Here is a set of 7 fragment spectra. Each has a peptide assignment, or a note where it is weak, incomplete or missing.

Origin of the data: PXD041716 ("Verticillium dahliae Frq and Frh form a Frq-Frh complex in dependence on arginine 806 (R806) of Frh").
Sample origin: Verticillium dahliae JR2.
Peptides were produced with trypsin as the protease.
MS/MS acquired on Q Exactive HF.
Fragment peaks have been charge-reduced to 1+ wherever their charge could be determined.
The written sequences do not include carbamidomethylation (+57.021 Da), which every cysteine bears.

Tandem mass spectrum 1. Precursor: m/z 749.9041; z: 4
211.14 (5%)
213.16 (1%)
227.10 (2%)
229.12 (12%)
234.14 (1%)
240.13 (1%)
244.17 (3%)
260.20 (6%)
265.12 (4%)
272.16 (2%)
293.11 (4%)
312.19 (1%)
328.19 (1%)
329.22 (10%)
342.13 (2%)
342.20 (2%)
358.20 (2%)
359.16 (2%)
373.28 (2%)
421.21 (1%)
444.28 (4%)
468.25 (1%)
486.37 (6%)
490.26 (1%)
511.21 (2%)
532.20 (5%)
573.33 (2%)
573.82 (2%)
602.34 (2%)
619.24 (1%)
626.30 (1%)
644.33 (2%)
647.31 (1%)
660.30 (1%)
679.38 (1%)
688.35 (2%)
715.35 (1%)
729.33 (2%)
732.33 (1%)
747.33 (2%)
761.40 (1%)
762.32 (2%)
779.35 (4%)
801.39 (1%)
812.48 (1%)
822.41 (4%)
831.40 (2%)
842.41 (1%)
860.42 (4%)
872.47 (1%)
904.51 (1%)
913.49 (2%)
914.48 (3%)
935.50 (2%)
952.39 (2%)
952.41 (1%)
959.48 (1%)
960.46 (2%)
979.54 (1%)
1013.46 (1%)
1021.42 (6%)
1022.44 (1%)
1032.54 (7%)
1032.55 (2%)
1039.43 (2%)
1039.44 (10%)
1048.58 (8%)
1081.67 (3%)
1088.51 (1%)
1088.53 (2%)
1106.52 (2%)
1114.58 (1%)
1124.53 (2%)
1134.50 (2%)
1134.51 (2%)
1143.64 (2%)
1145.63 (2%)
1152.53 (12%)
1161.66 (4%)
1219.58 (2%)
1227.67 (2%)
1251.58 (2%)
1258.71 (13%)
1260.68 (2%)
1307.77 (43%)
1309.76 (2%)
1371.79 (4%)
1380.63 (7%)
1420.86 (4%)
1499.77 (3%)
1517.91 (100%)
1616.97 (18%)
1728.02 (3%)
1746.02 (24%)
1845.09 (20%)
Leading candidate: YEKPEDW(+3.99)SIVEVPLPELRPNDILIK (confidence 90%)
Molecular formula: C138H218N32O42 | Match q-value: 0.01 | Taxon: Verticillium dahliae | Measured neutral mass: 2995.587 Da | Residues the ladder does not order: Y1-E2, P4-E5, D6-W7, P15-E16, L17-R18, N20-D21, I24-K25
Peak assignments:
260.20,y2
373.28,y3
486.37,y4
812.48,y7
1081.67,y9
1307.77,y11
1420.86,y12
1517.91,y13
1616.97,y14
1746.02,y15
1845.09,y16
293.11,b2
421.21,b3
647.31,b5
952.41,b7
1039.44,b8
1152.53,b9
1251.58,b10
626.30,b10 2+
1380.63,b11
761.40,b19 3+
1728.02,y15-H2O
1021.42,b8-H2O
511.21,b8-H2O 2+
1134.51,b9-H2O
265.12,a2
1124.53,a9
211.14,int PL
213.16,int IV
227.10,int PE
229.12,int VE
328.19,int VEV
342.13,int PED
342.20,int IVE
532.20,int PEDW(+3.99)
619.24,int PEDW(+3.99)S

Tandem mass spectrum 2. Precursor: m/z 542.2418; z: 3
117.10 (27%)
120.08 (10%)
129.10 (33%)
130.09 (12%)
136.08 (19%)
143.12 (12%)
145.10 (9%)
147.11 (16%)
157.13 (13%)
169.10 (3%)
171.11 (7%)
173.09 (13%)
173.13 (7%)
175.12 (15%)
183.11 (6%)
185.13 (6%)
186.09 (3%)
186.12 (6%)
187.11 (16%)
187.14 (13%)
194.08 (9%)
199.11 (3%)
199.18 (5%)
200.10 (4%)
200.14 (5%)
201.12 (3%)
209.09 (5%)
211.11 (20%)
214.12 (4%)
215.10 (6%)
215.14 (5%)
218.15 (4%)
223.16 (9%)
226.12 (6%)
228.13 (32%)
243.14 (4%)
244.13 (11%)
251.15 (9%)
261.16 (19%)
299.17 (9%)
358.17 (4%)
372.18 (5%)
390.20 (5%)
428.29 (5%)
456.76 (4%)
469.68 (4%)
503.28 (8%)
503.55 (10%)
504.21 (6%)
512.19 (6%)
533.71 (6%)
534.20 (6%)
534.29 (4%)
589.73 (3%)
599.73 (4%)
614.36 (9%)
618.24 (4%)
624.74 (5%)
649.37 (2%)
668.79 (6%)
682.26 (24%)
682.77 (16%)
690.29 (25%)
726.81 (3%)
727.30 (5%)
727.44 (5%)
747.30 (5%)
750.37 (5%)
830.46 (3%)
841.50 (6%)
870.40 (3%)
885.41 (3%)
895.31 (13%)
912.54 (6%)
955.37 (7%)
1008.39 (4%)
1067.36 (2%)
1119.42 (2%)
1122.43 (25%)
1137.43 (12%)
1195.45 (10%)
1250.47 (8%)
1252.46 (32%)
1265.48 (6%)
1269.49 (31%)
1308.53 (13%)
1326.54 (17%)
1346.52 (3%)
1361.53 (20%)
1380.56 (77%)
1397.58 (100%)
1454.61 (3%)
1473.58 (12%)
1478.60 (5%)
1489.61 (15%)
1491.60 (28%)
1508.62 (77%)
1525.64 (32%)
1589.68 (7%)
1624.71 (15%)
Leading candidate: VQALEEANNDLENK plus a calcium ion in place of two protons (+37.947 Da), site not determined (confidence 90%)
Taxon: Homo sapiens | Measured neutral mass: 1623.704 Da
Peak assignments:
147.11,y1
261.16,y2
390.20,y3
503.28,y4
1326.54,y11
1397.58,y12
1525.64,y13
228.13,b2
299.17,b3
1122.43,b10
1478.60,b13
129.10,y1-H2O
130.09,y1-NH3
244.13,y2-NH3
372.18,y3-H2O
358.17,y6-NH3 2+
1195.45,y10-H2O
1308.53,y11-H2O
1380.56,y12-NH3
1508.62,y13-NH3
211.11,b2-NH3
200.14,a2
1624.71,p
157.13,int AL-CO
185.13,int AL
186.09,int AN
200.10,int QA
215.14,int LE-CO
243.14,int LE

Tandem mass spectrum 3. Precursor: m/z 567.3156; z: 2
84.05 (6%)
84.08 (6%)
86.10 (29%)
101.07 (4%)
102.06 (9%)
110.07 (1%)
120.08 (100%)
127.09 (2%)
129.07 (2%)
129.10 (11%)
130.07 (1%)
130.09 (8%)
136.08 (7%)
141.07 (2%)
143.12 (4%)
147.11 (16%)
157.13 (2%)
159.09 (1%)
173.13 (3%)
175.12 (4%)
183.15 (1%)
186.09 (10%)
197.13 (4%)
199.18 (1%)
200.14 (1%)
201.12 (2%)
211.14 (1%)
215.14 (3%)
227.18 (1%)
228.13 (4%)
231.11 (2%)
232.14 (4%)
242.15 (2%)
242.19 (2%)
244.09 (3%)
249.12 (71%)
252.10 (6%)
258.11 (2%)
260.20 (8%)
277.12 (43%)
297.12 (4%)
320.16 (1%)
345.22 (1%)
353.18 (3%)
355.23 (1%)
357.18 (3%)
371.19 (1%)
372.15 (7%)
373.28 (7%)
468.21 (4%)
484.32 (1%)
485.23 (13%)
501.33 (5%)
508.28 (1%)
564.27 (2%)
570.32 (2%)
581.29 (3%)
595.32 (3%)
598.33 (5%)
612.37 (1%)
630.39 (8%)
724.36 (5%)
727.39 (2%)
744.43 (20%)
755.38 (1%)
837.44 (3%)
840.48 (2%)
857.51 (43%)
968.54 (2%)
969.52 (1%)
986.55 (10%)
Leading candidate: FELNEQLLK (confidence 99%)
Molecular formula: C52H84N12O16 | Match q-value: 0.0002 | Measured neutral mass: 1132.617 Da | Residues the ladder does not order: none
Peak assignments:
147.11,y1
260.20,y2
373.28,y3
501.33,y4
630.39,y5
744.43,y6
857.51,y7
986.55,y8
277.12,b2
129.10,y1-H2O
130.09,y1-NH3
242.19,y2-H2O
612.37,y5-H2O
840.48,y7-NH3
968.54,y8-H2O
969.52,y8-NH3
249.12,a2
199.18,int LL-CO
200.14,int LN-CO
227.18,int LL
228.13,int LN
242.15,int QL
244.09,int NE
258.11,int EQ
353.18,int EQL-H2O
355.23,int QLL
357.18,int ELN
371.19,int EQL
372.15,int NEQ
485.23,int LNEQ
84.05,Imm-E-H2O
84.08,Imm-K-NH3
86.10,Imm-L/I
101.07,Imm-Q
102.06,Imm-E
120.08,Imm-F

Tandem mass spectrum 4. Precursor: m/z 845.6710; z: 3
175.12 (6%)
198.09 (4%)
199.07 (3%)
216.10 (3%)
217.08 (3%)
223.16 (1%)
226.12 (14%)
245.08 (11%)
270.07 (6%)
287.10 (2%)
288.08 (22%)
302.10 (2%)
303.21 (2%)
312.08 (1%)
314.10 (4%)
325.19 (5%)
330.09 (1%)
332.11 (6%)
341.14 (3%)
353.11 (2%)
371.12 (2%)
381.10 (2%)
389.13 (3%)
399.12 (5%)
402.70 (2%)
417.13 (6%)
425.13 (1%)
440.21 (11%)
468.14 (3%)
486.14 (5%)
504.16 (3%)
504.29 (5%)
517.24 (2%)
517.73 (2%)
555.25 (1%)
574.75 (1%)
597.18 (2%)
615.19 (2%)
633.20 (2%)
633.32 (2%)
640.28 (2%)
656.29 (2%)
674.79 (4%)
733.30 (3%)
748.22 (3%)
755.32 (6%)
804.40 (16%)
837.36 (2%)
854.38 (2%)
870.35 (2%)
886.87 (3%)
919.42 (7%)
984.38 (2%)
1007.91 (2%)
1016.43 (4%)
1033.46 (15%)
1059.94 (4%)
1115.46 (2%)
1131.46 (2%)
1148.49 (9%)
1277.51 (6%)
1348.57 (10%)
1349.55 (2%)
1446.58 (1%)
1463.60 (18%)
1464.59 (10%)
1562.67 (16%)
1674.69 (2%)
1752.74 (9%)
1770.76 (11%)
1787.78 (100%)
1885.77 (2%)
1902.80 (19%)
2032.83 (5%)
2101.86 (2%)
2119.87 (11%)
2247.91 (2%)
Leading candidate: N(+0.98)GDESEDPQVDAEDNDGNESNKR (confidence 98%)
Molecular formula: C96H147N31O50 | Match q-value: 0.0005 | Measured neutral mass: 2533.991 Da | Residues the ladder does not order: N1-D3, P8-Q9, A12-E13, G17-E19, S20-N21
Peak assignments:
175.12,y1
303.21,y2
504.29,y4
804.40,y7
402.70,y7 2+
919.42,y8
1033.46,y9
517.24,y9 2+
1148.49,y10
574.75,y10 2+
1348.57,y12
674.79,y12 2+
1463.60,y13
1562.67,y14
1787.78,y16
1902.80,y17
1016.43,y18 2+
1059.94,y19 2+
2247.91,y20
288.08,b3
417.13,b4
504.16,b5
633.20,b6
748.22,b7
1131.46,y10-NH3
1446.58,y13-NH3
837.36,y15-NH3 2+
1770.76,y16-NH3
1885.77,y17-NH3
1007.91,y18-NH3 2+
2101.86,y19-NH3
1115.46,y20-H2O 2+
270.07,b3-H2O
399.12,b4-H2O
486.14,b5-H2O
615.19,b6-H2O
389.13,a4
199.07,int ES-H2O
217.08,int ES
226.12,int PQ
245.08,int DE
287.10,int NDG
302.10,int GDE
314.10,int DES-H2O
325.19,int PQV
332.11,int DES
341.14,int DPQ
440.21,int DPQV

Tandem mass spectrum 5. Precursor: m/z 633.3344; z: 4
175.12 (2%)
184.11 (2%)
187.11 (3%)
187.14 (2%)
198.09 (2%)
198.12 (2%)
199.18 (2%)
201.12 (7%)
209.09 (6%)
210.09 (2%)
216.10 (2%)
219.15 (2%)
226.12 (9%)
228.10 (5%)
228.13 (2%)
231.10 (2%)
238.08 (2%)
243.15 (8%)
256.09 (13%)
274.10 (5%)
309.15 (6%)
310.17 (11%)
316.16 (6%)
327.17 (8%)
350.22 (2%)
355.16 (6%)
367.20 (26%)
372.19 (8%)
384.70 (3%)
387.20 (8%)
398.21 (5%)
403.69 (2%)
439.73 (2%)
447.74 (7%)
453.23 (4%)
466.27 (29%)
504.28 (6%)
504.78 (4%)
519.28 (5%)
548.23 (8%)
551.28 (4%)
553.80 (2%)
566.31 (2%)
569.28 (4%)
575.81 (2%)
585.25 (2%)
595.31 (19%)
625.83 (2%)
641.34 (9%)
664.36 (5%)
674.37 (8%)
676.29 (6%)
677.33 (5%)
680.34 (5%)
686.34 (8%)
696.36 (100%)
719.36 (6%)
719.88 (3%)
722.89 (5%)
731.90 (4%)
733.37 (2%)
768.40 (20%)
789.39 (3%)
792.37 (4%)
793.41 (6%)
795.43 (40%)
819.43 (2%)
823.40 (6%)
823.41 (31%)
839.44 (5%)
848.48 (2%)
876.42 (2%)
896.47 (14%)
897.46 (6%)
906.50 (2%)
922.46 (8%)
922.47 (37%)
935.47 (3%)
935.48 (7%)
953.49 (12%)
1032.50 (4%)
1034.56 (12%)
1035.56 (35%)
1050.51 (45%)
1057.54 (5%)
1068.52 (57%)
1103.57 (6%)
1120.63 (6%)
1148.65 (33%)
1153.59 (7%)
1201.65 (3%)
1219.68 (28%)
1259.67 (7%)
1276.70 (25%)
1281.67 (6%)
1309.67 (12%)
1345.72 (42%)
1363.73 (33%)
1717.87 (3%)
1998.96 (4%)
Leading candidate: NKEGTGVHVILAGSVN(+0.98)GTVTEVGYK (confidence 90%)
Molecular formula: C110H180N30O38 | Measured neutral mass: 2529.308 Da | Residues the ladder does not order: N1-K2, G4-V7, G23-K25
Peak assignments:
367.20,y3
466.27,y4
595.31,y5
696.36,y6
795.43,y7
896.47,y8
953.49,y9
1068.52,y10
243.15,b2
372.19,b3
686.34,b7
823.41,b8
922.47,b9
1035.56,b10
1148.65,b11
1219.68,b12
1276.70,b13
1363.73,b14
731.90,b15 2+
439.73,y8-H2O 2+
935.48,y9-H2O
1050.51,y10-H2O
226.12,b2-NH3
355.16,b3-NH3
403.69,b8-NH3 2+
453.23,b9-NH3 2+
566.31,b11-NH3 2+
1259.67,b13-NH3
1345.72,b14-H2O
722.89,b15-H2O 2+
187.11,int SV
198.09,int GTG-H2O
201.12,int TV
216.10,int GTG
231.10,int TE
256.09,int N(+0.98)GT-H2O
274.10,int N(+0.98)GT
350.22,int HVI

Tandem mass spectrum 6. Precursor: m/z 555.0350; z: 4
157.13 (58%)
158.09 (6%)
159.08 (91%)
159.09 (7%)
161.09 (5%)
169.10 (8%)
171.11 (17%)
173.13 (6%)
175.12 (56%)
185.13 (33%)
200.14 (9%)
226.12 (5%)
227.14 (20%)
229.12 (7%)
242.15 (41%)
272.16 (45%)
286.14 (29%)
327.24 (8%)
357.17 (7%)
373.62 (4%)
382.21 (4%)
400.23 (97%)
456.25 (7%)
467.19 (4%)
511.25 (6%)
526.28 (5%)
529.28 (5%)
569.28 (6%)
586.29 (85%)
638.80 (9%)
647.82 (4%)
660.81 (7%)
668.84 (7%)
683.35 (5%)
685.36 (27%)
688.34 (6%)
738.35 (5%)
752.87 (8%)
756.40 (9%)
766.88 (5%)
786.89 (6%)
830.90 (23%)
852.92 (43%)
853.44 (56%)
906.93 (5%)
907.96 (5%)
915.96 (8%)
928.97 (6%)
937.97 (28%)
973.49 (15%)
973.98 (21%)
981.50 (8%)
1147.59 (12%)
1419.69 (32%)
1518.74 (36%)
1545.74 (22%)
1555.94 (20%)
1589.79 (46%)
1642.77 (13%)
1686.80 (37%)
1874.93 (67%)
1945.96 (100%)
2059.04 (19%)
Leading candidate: unidentified
Measured neutral mass: 2216.111 Da

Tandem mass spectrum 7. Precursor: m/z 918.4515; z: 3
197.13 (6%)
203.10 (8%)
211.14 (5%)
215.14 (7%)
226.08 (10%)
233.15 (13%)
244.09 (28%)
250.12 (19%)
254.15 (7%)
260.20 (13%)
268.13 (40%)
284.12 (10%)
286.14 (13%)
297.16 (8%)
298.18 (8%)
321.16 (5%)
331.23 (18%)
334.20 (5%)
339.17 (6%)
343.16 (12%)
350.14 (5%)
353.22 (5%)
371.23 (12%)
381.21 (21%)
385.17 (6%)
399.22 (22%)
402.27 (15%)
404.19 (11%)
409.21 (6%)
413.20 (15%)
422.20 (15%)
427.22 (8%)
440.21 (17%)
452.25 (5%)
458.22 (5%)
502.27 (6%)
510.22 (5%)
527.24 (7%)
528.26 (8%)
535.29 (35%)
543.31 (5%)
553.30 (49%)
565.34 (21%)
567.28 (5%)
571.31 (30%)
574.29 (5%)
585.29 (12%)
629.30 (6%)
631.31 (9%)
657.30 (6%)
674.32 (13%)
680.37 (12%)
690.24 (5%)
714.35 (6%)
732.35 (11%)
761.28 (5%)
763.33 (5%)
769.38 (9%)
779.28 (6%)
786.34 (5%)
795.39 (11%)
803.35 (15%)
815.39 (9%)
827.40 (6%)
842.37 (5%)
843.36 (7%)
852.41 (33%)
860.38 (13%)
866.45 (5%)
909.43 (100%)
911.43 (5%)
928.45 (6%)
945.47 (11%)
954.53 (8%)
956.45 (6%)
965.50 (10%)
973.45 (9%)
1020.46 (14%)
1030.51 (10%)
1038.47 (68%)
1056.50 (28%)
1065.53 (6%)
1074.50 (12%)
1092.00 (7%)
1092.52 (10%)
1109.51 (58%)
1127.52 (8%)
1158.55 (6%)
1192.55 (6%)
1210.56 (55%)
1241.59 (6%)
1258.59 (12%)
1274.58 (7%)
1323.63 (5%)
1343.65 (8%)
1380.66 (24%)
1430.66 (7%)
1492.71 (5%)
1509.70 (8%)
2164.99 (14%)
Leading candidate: TAPSTIPSIDNFEGLTAEGGDDYAALK (confidence 90%)
Molecular formula: C120H185N29O45 | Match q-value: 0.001 | Taxon: Verticillium dahliae | Measured neutral mass: 2752.333 Da | Residues the ladder does not order: T1-T5, P7-F12, G14-L15, L26-K27
Peak assignments:
260.20,y2
331.23,y3
402.27,y4
565.34,y5
680.37,y6
795.39,y7
852.41,y8
909.43,y9
1038.47,y10
1109.51,y11
1210.56,y12
1380.66,y14
1509.70,y15
1092.00,y21 2+
458.22,b5
571.31,b6
1020.46,y10-H2O
1192.55,y12-H2O
2164.99,y21-H2O
339.17,b4-H2O
440.21,b5-H2O
553.30,b6-H2O
965.50,b10-H2O
543.31,a6
197.13,int TI-H2O
211.14,int IP
215.14,int TI
226.08,int EGG-H2O
244.09,int EGG
268.13,int PST-H2O
286.14,int PST
298.18,int IPS
343.16,int IDN
350.14,int DYA
399.22,int PSTI
413.20,int PSID
527.24,int PSIDN
674.32,int PSIDNF